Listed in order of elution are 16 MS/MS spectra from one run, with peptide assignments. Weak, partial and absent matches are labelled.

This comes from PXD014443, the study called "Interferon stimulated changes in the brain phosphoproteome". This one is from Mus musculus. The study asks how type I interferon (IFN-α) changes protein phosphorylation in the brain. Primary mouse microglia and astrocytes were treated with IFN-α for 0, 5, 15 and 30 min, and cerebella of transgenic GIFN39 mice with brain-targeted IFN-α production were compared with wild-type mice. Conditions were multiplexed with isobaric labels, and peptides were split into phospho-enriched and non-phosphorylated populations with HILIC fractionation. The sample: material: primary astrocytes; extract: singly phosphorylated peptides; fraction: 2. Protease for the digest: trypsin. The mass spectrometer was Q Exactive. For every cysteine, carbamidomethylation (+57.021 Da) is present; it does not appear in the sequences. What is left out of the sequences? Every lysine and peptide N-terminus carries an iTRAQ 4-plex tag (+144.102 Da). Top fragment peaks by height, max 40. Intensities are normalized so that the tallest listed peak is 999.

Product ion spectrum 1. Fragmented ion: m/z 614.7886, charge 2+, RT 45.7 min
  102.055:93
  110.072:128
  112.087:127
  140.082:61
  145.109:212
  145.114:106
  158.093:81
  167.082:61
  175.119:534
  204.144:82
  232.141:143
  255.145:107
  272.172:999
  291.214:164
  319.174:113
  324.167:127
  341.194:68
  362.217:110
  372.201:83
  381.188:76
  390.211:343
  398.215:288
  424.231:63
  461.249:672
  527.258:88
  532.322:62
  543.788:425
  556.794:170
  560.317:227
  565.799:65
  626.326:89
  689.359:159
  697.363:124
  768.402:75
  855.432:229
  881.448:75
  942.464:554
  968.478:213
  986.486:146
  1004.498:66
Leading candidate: SSAAVETS[Phospho]PR 98%
Monoisotopic mass: 1227.5618 Da
Residues the ladder does not order: T7-S8
Peak annotations:
102.055 E immonium
112.087 R-NH3 immonium
145.109 whole tag
158.093 y(1)-NH3+
175.119 y(1)+
204.144 a(1)+
232.141 b(1)+
255.145 y(2)-NH3+
272.172 y(2)+
319.174 b(2)+
341.194 y(3)-H3PO4+
362.217 a(3)+
372.201 b(3)-H2O+
390.211 b(3)+
461.249 b(4)+
532.322 a(5)+
560.317 b(5)+
565.799 prec-H3PO4++
689.359 b(6)+

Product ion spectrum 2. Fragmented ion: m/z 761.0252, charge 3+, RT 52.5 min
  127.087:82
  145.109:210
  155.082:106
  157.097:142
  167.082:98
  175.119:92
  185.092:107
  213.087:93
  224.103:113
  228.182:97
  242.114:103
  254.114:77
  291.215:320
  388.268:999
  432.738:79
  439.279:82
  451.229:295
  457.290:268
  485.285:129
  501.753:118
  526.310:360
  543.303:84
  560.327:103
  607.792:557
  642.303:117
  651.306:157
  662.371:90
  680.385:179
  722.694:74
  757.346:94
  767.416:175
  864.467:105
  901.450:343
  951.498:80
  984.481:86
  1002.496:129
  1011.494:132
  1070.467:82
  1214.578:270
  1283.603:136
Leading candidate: TASRPEDTPDSPSGPSS[Phospho]PK 90%
Monoisotopic mass: 2280.0515 Da
Residues the ladder does not order: T1-R4, P5-D7, P9-D10, P12-P15, S16-S17
Peak annotations:
127.087 internal-GP-CO
145.109 whole tag
155.082 internal-GP
157.097 internal-SP-CO
167.082 internal-SP-H2O
185.092 internal-SP
213.087 internal-PD
224.103 internal-PSG-H2O
242.114 internal-PSG
291.215 y(1)+
388.268 y(2)+
451.229 b(7)++
457.290 y(3)-H3PO4+
501.753 b(8)++
543.303 b(4)-NH3+
560.327 b(4)+
607.792 b(10)++
642.303 y(4)+
651.306 b(11)++
901.450 b(7)+
984.481 b(8)-H2O+
1002.496 b(8)+
1214.578 b(10)+
1283.603 b(11)-H2O+

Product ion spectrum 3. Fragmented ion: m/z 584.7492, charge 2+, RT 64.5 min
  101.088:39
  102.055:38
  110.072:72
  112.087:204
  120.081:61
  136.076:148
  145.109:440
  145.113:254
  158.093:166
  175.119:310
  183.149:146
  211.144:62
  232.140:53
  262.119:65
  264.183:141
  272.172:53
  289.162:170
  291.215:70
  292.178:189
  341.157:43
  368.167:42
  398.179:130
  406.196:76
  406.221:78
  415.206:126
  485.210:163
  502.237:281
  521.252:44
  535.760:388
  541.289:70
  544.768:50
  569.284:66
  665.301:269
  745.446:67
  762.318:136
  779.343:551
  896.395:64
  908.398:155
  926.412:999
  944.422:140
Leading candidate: FNYSGS[Phospho]GGR 95%; else FNYS[Phospho]GSGGR 5%
The site of the modification is ambiguous.
Monoisotopic mass: 1167.4832 Da
Residues the ladder does not order: S4-S6
Peak annotations for the first candidate:
112.087 R-NH3 immonium
120.081 F immonium
136.076 Y immonium
145.109 whole tag
158.093 y(1)-NH3+
175.119 y(1)+
232.140 y(2)+
264.183 a(1)+
289.162 y(3)+
292.178 b(1)+
406.221 b(2)+
415.206 y(5)-H3PO4+
502.237 y(6)-H3PO4+
535.760 prec-H3PO4++
541.289 a(3)+
569.284 b(3)+
665.301 y(7)-H3PO4+
779.343 y(8)-H3PO4+
896.395 b(8)-H3PO4+

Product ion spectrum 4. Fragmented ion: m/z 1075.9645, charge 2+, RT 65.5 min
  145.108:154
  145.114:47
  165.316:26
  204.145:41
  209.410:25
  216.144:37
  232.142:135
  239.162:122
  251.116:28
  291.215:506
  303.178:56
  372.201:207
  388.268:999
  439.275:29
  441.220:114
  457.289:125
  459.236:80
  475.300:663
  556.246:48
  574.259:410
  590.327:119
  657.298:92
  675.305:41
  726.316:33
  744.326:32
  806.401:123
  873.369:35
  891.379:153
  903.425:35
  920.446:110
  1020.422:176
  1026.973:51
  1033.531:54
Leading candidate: SAS[Phospho]SDTSEELNSQDSPK picked at isotope +1 90%
Monoisotopic mass: 2148.9304 Da
Residues the ladder does not order: S3-Q13
Peak annotations:
145.108 whole tag
204.145 a(1)+
232.142 b(1)+
291.215 y(1)+
303.178 b(2)+
372.201 b(3)-H3PO4+
388.268 y(2)+
457.289 y(3)-H2O+
459.236 b(4)-H3PO4+
475.300 y(3)+
574.259 b(5)-H3PO4+
590.327 y(4)+
675.305 b(6)-H3PO4+
891.379 b(8)-H3PO4+
1020.422 b(9)-H3PO4+

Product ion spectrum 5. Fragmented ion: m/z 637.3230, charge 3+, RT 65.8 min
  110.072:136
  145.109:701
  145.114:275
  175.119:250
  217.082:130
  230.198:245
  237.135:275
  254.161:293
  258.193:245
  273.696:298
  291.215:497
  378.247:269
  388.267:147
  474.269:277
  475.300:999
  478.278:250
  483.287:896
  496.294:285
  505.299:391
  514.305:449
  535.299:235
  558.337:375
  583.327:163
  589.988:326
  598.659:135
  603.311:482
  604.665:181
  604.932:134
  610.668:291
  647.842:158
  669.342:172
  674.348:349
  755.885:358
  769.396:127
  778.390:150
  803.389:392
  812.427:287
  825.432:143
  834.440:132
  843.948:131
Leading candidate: LSEEAEPRPTT[Phospho]PSK 95%
Monoisotopic mass: 1908.9438 Da
Residues the ladder does not order: S2-E3, P7-T11
Peak annotations:
145.109 whole tag
217.082 internal-SE
230.198 a(1)+
254.161 internal-PR
258.193 b(1)+
291.215 y(1)+
378.247 y(2)+
474.269 b(3)+
475.300 y(3)+
505.299 y(8)-H3PO4++
558.337 y(4)-H3PO4+
603.311 b(4)+
604.665 prec-H3PO4+++
669.342 b(11)-H3PO4++
674.348 b(5)+
803.389 b(6)+

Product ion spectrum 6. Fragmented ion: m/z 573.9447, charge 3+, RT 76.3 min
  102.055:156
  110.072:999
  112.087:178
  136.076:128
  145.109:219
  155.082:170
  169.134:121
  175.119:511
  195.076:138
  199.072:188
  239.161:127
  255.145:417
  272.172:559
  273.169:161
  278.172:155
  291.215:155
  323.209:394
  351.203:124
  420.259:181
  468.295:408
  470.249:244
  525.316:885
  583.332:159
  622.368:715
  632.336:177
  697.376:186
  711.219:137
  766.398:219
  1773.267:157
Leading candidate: QQS[Phospho]LGGSESPGPVPR 65%; else QQSLGGSES[Phospho]PGPVPR 30%
The site of the modification is ambiguous.
Peak annotations for the first candidate:
102.055 E immonium
112.087 R-NH3 immonium
145.109 whole tag
155.082 internal-PG
175.119 y(1)+
255.145 y(2)-NH3+
272.172 y(2)+
273.169 b(1)+
351.203 internal-PGPV
468.295 y(4)+
470.249 b(3)-H3PO4+
525.316 y(5)+
583.332 b(4)-H3PO4+
622.368 y(6)+
697.376 b(6)-H3PO4+

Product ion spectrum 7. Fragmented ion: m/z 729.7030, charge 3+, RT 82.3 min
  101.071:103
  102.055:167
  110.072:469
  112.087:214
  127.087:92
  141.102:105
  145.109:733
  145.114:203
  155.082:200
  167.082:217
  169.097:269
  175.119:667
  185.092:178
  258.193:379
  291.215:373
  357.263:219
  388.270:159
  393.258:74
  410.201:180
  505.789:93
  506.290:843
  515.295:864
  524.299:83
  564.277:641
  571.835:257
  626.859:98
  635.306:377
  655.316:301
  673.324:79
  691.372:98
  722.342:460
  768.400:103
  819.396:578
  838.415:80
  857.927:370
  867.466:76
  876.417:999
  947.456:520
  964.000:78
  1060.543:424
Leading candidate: LVS[Phospho]SKEDLAGPSAGSSSAR 60%; else LVSS[Phospho]KEDLAGPSAGSSSAR 40%
The site of the modification is ambiguous.
Peak annotations for the first candidate:
102.055 E immonium
112.087 R-NH3 immonium
127.087 internal-GP-CO
145.109 whole tag
155.082 internal-GP
167.082 internal-PS-H2O
175.119 y(1)+
185.092 internal-PS
258.193 b(1)+
357.263 b(2)+
393.258 b(5)-H3PO4++
410.201 y(9)++
515.295 b(7)-H3PO4++
564.277 y(6)+
571.835 b(8)-H3PO4++
635.306 y(7)+
722.342 y(8)+
819.396 y(9)+
876.417 y(10)+
947.456 y(11)+
1060.543 y(12)+

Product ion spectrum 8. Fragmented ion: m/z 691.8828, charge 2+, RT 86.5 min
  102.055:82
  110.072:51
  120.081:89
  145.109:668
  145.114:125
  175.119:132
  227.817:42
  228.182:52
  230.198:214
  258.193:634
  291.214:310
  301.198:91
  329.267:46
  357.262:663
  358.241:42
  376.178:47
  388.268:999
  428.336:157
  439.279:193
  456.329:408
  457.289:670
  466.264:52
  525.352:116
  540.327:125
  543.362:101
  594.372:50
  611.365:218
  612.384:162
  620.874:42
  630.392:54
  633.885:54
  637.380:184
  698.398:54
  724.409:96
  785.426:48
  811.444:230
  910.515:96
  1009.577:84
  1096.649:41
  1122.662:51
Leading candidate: LVVSSPTS[Phospho]PK 95%
Monoisotopic mass: 1381.7462 Da
Residues the ladder does not order: P6-S8
Peak annotations:
145.109 whole tag
230.198 a(1)+
258.193 b(1)+
291.214 y(1)+
329.267 a(2)+
357.262 b(2)+
388.268 y(2)+
428.336 a(3)+
456.329 b(3)+
457.289 y(3)-H3PO4+
525.352 b(4)-H2O+
543.362 b(4)+
612.384 b(5)-H2O+
630.392 b(5)+

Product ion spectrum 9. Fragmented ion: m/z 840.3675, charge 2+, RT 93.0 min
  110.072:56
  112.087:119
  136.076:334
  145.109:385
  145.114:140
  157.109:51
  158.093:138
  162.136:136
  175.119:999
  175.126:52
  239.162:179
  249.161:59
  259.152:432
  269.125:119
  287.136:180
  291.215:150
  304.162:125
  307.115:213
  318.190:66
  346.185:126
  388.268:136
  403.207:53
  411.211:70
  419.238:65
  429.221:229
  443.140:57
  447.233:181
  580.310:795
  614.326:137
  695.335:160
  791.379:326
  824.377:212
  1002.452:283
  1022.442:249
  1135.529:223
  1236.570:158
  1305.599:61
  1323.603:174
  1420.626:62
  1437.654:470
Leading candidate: NSTLS[Phospho]EEDYIER 99%
Monoisotopic mass: 1678.7209 Da
Residues the ladder does not order: L4-E6, Y9-I10
Peak annotations:
112.087 R-NH3 immonium
136.076 Y immonium
145.109 whole tag
157.109 y(1)-H2O+
158.093 y(1)-NH3+
175.119 y(1)+
259.152 b(1)+
287.136 y(2)-NH3+
304.162 y(2)+
318.190 a(2)+
346.185 b(2)+
419.238 a(3)+
429.221 b(3)-H2O+
447.233 b(3)+
580.310 y(4)+
695.335 y(5)+
791.379 prec-H3PO4++
824.377 y(6)+
1002.452 b(8)-H3PO4+
1022.442 y(8)-H3PO4+
1135.529 y(9)-H3PO4+
1236.570 y(10)-H3PO4+
1323.603 y(11)-H3PO4+

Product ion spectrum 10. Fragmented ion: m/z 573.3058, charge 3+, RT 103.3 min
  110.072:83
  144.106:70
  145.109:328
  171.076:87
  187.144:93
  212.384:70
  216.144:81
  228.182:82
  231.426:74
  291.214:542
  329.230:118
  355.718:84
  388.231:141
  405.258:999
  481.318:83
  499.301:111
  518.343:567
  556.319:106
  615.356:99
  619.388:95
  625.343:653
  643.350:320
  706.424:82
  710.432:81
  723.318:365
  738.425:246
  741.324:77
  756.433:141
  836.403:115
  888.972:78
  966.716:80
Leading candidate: AIS[Phospho]TGSLASSTINK 70%; else AIST[Phospho]GSLASSTINK 30%
The site of the modification is ambiguous.
Peak annotations for the first candidate:
145.109 whole tag
216.144 b(1)+
291.214 y(1)+
329.230 b(2)+
388.231 y(2)-NH3+
405.258 y(2)+
499.301 b(4)-H3PO4+
518.343 y(3)+
556.319 b(5)-H3PO4+
619.388 y(4)+
643.350 b(6)-H3PO4+
706.424 y(5)+
723.318 b(6)-H2O+
741.324 b(6)+
756.433 b(7)-H3PO4+
836.403 b(7)-H2O+

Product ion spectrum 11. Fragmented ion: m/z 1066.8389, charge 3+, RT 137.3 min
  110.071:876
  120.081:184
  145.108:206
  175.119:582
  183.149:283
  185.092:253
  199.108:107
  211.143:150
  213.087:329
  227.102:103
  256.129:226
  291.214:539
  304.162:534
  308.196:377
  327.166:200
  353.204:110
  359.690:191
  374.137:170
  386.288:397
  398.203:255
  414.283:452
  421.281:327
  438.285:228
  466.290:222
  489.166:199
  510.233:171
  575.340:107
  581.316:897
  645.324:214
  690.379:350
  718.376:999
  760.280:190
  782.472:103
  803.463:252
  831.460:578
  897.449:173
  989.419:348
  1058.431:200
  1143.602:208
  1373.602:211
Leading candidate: AHLDHIPDYTPPLLTTIS[Phospho]PEQESDER 75%; else AHLDHIPDYT[Phospho]PPLLTTISPEQESDER 10%
The site of the modification is ambiguous.
Peak annotations for the first candidate:
110.071 H immonium
145.108 whole tag
175.119 y(1)+
183.149 internal-IP-CO
185.092 internal-PD-CO
199.108 internal-TP
211.143 internal-IP
213.087 internal-PD
227.102 internal-PE
304.162 y(2)+
308.196 internal-PPL
353.204 b(2)+
359.690 b(5)++
421.281 internal-PPLL
466.290 b(3)+
581.316 b(4)+
645.324 b(10)-H2O++
690.379 a(5)+
718.376 b(5)+
803.463 a(6)+
831.460 b(6)+
897.449 y(16)-H3PO4++
989.419 y(8)+
1058.431 y(9)-H3PO4+

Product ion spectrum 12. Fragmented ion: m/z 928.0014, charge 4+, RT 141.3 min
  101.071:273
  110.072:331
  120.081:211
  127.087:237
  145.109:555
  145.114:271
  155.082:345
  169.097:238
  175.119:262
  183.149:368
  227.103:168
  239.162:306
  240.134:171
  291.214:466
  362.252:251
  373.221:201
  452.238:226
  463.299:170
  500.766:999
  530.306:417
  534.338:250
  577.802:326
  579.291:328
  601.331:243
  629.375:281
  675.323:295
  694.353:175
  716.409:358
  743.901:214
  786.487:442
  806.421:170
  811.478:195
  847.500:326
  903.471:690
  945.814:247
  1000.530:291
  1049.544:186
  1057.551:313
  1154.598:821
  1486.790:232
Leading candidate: LGSQVSLVS[Phospho]GSSSSSKYDPEILKAEIATAK 20%; else LGSQVSLVSGSSSSSKY[Phospho]DPEILKAEIATAK 10%; else LGSQVSLVSGS[Phospho]SSSSKYDPEILKAEIATAK 10%; else LGSQVSLVSGSS[Phospho]SSSKYDPEILKAEIATAK 10%
The site of the modification is ambiguous.
Peak annotations for the first candidate:
101.071 Q immonium
145.109 whole tag
291.214 y(1)+
362.252 y(2)+
463.299 y(3)+
530.306 b(4)+
534.338 y(4)+
629.375 b(5)+
716.409 b(6)+
786.487 y(12)++
811.478 b(7)-H2O+
847.500 y(7)+

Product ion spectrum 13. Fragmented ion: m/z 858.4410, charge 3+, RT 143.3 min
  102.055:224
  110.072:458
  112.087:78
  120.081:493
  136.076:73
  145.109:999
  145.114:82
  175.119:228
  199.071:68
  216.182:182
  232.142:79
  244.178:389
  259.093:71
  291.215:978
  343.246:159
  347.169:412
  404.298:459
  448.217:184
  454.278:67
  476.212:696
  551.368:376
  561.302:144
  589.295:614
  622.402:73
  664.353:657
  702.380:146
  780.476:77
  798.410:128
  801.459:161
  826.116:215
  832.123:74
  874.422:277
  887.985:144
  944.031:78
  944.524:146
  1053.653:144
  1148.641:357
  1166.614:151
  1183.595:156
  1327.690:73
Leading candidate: SDELLGDLTRT[Phospho]PPSSSAAFLK 75%; else SDELLGDLT[Phospho]RTPPSSSAAFLK 20%
The site of the modification is ambiguous.
Peak annotations for the first candidate:
102.055 E immonium
112.087 R-NH3 immonium
120.081 F immonium
145.109 whole tag
232.142 b(1)+
291.215 y(1)+
347.169 b(2)+
404.298 y(2)+
448.217 a(3)+
476.212 b(3)+
551.368 y(3)+
561.302 a(4)+
589.295 b(4)+
622.402 y(4)+
664.353 b(11)-H3PO4++
702.380 b(5)+
780.476 y(6)+
801.459 y(14)-H3PO4++
874.422 b(7)+
944.031 y(17)-H3PO4++
1148.641 y(10)+
1327.690 b(11)-H3PO4+

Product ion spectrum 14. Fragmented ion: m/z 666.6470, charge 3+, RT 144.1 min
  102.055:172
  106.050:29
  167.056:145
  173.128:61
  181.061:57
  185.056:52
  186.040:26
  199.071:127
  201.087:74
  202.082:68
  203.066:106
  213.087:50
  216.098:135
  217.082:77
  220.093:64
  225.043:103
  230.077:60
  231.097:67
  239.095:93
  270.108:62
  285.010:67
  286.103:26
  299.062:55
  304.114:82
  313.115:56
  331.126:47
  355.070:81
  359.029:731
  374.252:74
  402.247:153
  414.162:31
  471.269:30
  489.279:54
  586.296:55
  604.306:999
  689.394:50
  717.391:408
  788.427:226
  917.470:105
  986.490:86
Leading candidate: SGLSDLAESLTNDTETNS 90%
Monoisotopic mass: 1996.9195 Da
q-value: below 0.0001
Residues the ladder does not order: S1-L3, S9-T16
Peak annotations:
102.055 E immonium
106.050 y(1)+
199.071 internal-ES-H2O
201.087 internal-AE
202.082 y(2)-H2O+
203.066 y(2)-NH3+
213.087 internal-TE-H2O
216.098 internal-TN
217.082 internal-ES
220.093 y(2)+
230.077 internal-ND
231.097 internal-TE
304.114 y(3)-NH3+
313.115 internal-TND-H2O
331.126 internal-TND
374.252 a(3)+
402.247 b(3)+
471.269 b(4)-H2O+
489.279 b(4)+
586.296 b(5)-H2O+
604.306 b(5)+
689.394 a(6)+
717.391 b(6)+
788.427 b(7)+
917.470 b(8)+
986.490 b(9)-H2O+

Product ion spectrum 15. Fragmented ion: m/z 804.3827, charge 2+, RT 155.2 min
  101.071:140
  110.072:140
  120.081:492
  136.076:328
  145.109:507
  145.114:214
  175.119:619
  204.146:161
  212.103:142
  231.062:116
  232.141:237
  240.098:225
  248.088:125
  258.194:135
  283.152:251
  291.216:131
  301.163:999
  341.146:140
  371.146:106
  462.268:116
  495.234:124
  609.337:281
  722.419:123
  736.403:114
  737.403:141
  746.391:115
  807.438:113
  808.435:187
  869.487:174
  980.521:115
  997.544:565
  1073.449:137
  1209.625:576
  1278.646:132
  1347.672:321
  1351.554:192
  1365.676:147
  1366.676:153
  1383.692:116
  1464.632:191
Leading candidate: SS[Phospho]PDQFLFSSLR 99%
Monoisotopic mass: 1606.7514 Da
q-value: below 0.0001
Residues the ladder does not order: P3-D4, S9-L11
Peak annotations:
101.071 Q immonium
120.081 F immonium
145.109 whole tag
175.119 y(1)+
204.146 a(1)+
232.141 b(1)+
301.163 b(2)-H3PO4+
341.146 internal-PDQ
371.146 a(2)+
462.268 y(4)+
609.337 y(5)+
722.419 y(6)+
869.487 y(7)+
980.521 y(8)-NH3+
997.544 y(8)+
1209.625 y(10)+
1278.646 y(11)-H3PO4+

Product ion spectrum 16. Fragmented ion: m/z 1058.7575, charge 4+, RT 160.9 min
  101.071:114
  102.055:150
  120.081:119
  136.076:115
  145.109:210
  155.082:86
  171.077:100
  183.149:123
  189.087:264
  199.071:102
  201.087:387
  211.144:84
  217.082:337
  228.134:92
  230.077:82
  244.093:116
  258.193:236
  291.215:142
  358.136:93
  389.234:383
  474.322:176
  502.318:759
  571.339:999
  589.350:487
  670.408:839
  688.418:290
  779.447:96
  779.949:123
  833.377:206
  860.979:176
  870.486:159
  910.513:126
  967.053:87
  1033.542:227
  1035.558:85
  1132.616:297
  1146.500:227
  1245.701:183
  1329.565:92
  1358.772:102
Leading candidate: LMLSVPLTNDGKYVLLNDQADDTGGS[Phospho]PSENRGAESEA 85%
Monoisotopic mass: 4230.9872 Da
Residues the ladder does not order: P6-K12, L16-S26, P27-E29, N30-A37
Peak annotations:
101.071 Q immonium
102.055 E immonium
136.076 Y immonium
145.109 whole tag
183.149 internal-PL-CO
189.087 internal-DT-CO
199.071 internal-DT-H2O
201.087 y(2)-H2O+
211.144 internal-PL
217.082 internal-DT
228.134 internal-LN
230.077 internal-ND
244.093 internal-DQ
258.193 b(1)+
358.136 internal-NDQ
389.234 b(2)+
474.322 a(3)+
502.318 b(3)+
571.339 b(4)-H2O+
589.350 b(4)+
670.408 b(5)-H2O+
688.418 b(5)+
779.447 b(12)++
779.949 b(12)++ iso1
833.377 y(8)+
860.979 b(13)++
910.513 b(14)++
967.053 b(15)++
1146.500 y(11)+
1329.565 y(14)-H3PO4+